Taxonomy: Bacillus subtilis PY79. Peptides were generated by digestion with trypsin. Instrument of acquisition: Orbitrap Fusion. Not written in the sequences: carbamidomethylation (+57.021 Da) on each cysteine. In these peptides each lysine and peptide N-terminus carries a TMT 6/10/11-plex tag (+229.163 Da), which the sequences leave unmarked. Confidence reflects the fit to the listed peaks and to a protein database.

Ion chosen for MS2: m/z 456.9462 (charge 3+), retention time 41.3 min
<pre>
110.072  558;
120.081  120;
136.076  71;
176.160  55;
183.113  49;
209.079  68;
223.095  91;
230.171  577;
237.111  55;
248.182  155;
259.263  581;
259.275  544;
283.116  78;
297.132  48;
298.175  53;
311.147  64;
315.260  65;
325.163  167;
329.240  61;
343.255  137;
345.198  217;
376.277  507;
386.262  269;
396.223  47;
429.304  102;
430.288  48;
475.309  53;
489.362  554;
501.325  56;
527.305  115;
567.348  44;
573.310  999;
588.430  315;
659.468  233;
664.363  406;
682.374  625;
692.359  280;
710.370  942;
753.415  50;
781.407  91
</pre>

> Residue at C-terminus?
K, lysine.

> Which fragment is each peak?
y1	376.277
y2	489.362
y3	588.430
y4	659.468
b1	345.198
b3	573.310
b4	710.370
b5	781.407
b4-H2O	692.359
a2	430.288
a4	682.374
a5	753.415
imm(H)	110.072
whole tag	230.171

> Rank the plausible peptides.
1. DLN[+0.9840]HAVLK - almost certain, 98%

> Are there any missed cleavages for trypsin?
None were missed.

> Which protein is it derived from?
Carboxy-terminal processing protease CtpB (ctpB, O35002), residues 159 to 166.